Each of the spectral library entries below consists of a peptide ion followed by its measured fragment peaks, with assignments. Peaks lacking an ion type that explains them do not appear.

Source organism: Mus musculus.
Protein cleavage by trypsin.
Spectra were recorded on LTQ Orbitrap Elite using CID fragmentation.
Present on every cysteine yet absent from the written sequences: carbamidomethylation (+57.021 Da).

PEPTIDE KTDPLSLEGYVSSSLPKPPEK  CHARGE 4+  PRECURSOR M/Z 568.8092
345.178 / 4 "b3", 369.213 / 16 "b7-H2O++", 433.737 / 5 "b8-H2O++", 442.229 / 5 "b4", 442.741 / 54 "b8++", 444.579 / 6 "y12+++",
463.590 / 7 "y13+++", 471.253 / 21 "b9++", 491.783 / 8 "y9++", 506.601 / 7 "y14+++", 535.299 / 38 "y10++", 543.775 / 7 "b10-H2O++",
544.293 / 14 "y15+++", 552.784 / 21 "b10++", 555.315 / 12 "b5", 584.834 / 41 "y11++", 593.318 / 4 "b11-H2O++", 602.317 / 15 "b11++",
624.337 / 12 "b6-H2O", 642.348 / 15 "b6", 645.833 / 6 "b12++", 666.366 / 28 "y12++", 694.875 / 100 "y13++", 750.390 / 5 "y14-H2O++",
755.431 / 15 "b7", 759.397 / 38 "y14++", 859.458 / 9 "y16++", 884.471 / 6 "b8"
Posterior probability: 0.99

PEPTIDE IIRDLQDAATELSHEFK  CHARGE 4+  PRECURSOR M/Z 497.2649
199.181 / 9 "a2", 294.181 / 12 "y2", 361.716 / 7 "b6-NH3++", 370.228 / 34 "b6++", 372.191 / 5 "y6-NH3++", 380.705 / 4 "y6++",
416.535 / 6 "y11+++", 427.741 / 21 "b7++", 463.258 / 15 "b8++", 492.761 / 9 "parent-H2O++++", 493.011 / 7 "parent-NH3++++", 531.268 / 44 "y9++",
564.958 / 5 "b15+++", 566.786 / 22 "y10++", 587.293 / 51 "y15+++", 611.392 / 6 "b5", 615.296 / 7 "y11-H2O++", 624.301 / 100 "y11++",
624.981 / 17 "y16+++", 647.315 / 5 "y5", 679.820 / 5 "y12-NH3++", 688.329 / 6 "y12++", 688.829 / 7 "y12++ M+1", 739.455 / 6 "b6"
Posterior probability: 0.99